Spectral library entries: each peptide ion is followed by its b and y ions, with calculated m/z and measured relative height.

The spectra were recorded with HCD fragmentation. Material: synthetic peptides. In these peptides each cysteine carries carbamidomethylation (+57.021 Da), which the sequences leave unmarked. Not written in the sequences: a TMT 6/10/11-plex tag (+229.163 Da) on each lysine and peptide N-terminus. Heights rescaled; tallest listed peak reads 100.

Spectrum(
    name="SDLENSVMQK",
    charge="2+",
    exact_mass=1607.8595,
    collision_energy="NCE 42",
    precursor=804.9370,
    Mz=np.array([317.202, 376.276, 432.229, 504.334, 545.313, 635.375, 674.356, 734.443, 788.399, 821.475, 875.431, 935.518, 974.499, 1064.561, 1105.540, 1177.645]),
    abundance=np.array([15, 63, 100, 20, 18, 22, 25, 4, 20, 5, 22, 3, 6, 2, 3, 2]),
    ion=["b1", "y1", "b2", "y2", "b3", "y3", "b4", "y4", "b5", "y5", "b6", "y6", "b7", "y7", "b8", "y8"]
)

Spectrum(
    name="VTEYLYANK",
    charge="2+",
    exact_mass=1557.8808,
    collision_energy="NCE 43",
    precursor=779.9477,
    Mz=np.array([329.239, 376.276, 430.286, 490.319, 559.329, 561.356, 722.392, 724.419, 835.476, 837.503, 998.540, 1000.567, 1069.577]),
    abundance=np.array([72, 38, 38, 33, 100, 33, 60, 23, 26, 8, 7, 3, 3]),
    ion=["b1", "y1", "b2", "y2", "b3", "y3", "b4", "y4", "b5", "y5", "b6", "y6", "b7"]
)

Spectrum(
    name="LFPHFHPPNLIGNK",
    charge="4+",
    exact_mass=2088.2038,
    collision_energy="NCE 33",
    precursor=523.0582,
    Mz=np.array([245.663, 330.716, 343.254, 362.721, 376.276, 436.255, 439.575, 477.270, 490.319, 504.784, 541.332, 547.340, 553.311, 658.859, 660.424, 715.401, 724.434, 771.943, 800.451, 871.503, 1008.562]),
    abundance=np.array([1, 2, 2, 3, 14, 2, 37, 9, 21, 17, 2, 100, 5, 57, 6, 40, 2, 2, 1, 3, 9]),
    ion=["y2(2+)", "y4(2+)", "b1", "b4(2+)", "y1", "b5(2+)", "b9(3+)", "b10(3+)", "y2", "b6(2+)", "y8(2+)", "y3", "b7(2+)", "b9(2+)", "y4", "b10(2+)", "b4", "b11(2+)", "y12(2+)", "b5", "b6"]
)

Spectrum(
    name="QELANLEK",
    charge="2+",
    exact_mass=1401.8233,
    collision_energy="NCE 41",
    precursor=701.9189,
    Mz=np.array([358.229, 376.276, 487.271, 505.318, 600.355, 618.402, 671.393, 732.445, 785.435, 803.482, 898.520, 916.567, 1027.562, 1045.609]),
    abundance=np.array([55, 51, 100, 28, 60, 25, 49, 32, 56, 30, 14, 16, 22, 25]),
    ion=["b1", "y1", "b2", "y2", "b3", "y3", "b4", "y4", "b5", "y5", "b6", "y6", "b7", "y7"]
)

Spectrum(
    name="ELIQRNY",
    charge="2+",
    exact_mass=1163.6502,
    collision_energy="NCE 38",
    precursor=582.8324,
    Mz=np.array([182.081, 296.124, 359.213, 435.274, 452.225, 472.297, 492.295, 580.284, 585.381, 693.368, 713.440, 806.452]),
    abundance=np.array([8, 9, 52, 59, 8, 77, 27, 12, 100, 13, 36, 30]),
    ion=["y1", "y2", "b1", "b5(2+)", "y3", "b2", "b6(2+)", "y4", "b3", "y5", "b4", "y6"]
)